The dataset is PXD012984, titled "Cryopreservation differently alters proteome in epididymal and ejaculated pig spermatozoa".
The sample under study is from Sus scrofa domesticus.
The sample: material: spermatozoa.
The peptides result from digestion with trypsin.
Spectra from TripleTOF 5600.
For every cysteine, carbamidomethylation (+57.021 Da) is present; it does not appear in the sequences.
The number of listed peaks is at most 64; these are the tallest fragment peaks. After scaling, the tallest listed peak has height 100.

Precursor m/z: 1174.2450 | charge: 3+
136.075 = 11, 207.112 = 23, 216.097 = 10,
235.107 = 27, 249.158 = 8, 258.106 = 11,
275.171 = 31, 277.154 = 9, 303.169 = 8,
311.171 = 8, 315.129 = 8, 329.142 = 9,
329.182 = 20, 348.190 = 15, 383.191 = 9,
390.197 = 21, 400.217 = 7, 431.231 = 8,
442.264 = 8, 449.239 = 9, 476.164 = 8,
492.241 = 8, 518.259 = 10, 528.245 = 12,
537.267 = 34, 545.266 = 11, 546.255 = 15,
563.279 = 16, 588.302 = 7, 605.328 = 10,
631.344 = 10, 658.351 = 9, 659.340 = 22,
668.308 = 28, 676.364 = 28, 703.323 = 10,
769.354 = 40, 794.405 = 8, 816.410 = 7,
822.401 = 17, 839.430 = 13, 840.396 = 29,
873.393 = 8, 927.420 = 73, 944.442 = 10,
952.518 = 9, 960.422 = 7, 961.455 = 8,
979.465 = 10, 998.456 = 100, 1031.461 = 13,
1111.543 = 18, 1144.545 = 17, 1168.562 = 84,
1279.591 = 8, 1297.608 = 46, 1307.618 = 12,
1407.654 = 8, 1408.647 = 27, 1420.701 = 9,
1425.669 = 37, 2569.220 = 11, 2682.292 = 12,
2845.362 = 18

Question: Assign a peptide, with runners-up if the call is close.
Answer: AYLTNLYLSADSDKVQEAIQEGIASATMFDGAK (0.99)

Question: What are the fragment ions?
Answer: 136.075 (Imm-Y), 207.112 (a2), 216.097 (int. TN), 235.107 (b2), 249.158 (int. YL-CO), 258.106 (int. QE), 275.171 (y3), 277.154 (int. YL), 311.171 (int. LTN-H2O), 315.129 (int. QEG), 329.182 (int. LTN), 348.190 (b3), 390.197 (y4), 431.231 (b4-H2O), 442.264 (int. LTNL), 449.239 (b4), 492.241 (int. YLTN), 537.267 (y5), 545.266 (b5-H2O), 546.255 (b5-NH3), 563.279 (b5), 658.351 (b6-H2O), 659.340 (b6-NH3), 668.308 (y6), 676.364 (b6), 769.354 (y7), 822.401 (b7-NH3), 839.430 (b7), 840.396 (y8), 927.420 (y9), 952.518 (b8), 998.456 (y10), 1111.543 (y11), 1168.562 (y12), 1279.591 (y13-H2O), 1297.608 (y13), 1407.654 (y14-H2O), 1408.647 (y14-NH3), 1425.669 (y14), 2569.220 (y25), 2682.292 (y26), 2845.362 (y27)

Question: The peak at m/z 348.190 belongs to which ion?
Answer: Ion: b3. m/z: 348.190. Corresponds to the first 3 residues (AYL), charge 1+.

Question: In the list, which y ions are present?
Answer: y3, y4, y5, y6, y7, y8, y9, y10, y11, y12, y13, y14, y25, y26 and y27.